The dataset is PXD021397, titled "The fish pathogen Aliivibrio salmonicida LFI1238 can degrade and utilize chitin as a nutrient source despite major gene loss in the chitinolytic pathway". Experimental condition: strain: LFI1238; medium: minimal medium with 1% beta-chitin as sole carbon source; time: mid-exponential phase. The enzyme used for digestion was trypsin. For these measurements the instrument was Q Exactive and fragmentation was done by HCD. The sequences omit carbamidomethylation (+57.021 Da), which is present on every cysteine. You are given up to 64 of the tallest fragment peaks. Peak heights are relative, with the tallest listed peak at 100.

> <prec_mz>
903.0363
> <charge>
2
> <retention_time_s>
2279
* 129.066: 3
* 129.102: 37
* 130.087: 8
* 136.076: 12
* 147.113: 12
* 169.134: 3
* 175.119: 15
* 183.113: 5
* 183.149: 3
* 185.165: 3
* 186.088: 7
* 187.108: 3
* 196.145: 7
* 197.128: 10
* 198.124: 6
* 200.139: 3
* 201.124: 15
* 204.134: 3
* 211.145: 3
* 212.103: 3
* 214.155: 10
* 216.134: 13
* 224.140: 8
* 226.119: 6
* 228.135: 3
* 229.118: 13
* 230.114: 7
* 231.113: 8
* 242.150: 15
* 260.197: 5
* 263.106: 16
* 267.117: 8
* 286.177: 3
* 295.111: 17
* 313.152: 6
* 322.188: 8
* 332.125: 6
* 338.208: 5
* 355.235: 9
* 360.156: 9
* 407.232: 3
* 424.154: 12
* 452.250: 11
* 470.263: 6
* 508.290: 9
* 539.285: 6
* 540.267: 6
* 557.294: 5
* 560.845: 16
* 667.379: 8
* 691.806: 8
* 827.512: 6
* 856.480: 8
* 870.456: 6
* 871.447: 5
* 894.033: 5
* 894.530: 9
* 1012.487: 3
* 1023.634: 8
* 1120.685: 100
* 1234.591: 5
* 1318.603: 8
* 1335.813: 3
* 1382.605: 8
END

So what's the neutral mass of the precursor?
1804.058 Da, i.e. (m/z − 1.00728) × 2.

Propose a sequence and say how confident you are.
QLLDSKPPVLALNIQR - 99%

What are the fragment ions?
y1 = 175.119 | y7 = 827.512 | y9 = 1023.634 | y10 = 1120.685 | y10(2+) = 560.845 | y12 = 1335.813 | b2 = 242.150 | b3 = 355.235 | b4 = 470.263 | b5 = 557.294 | b2-H2O = 224.140 | b3-NH3 = 338.208 | b4-H2O = 452.250 | b5-H2O = 539.285 | b5-NH3 = 540.267 | b6-H2O = 667.379 | a2 = 214.155 | parent-H2O(2+) = 894.033 | parent-NH3(2+) = 894.530 | internal-PV-CO = 169.134 | internal-PV = 197.128 | internal-SK-H2O = 198.124 | internal-LN-CO = 200.139 | internal-LD-CO = 201.124 | internal-SK = 216.134 | internal-LN = 228.135 | internal-LD = 229.118

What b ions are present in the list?
b2, b3, b4 and b5.

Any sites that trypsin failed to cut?
It has none.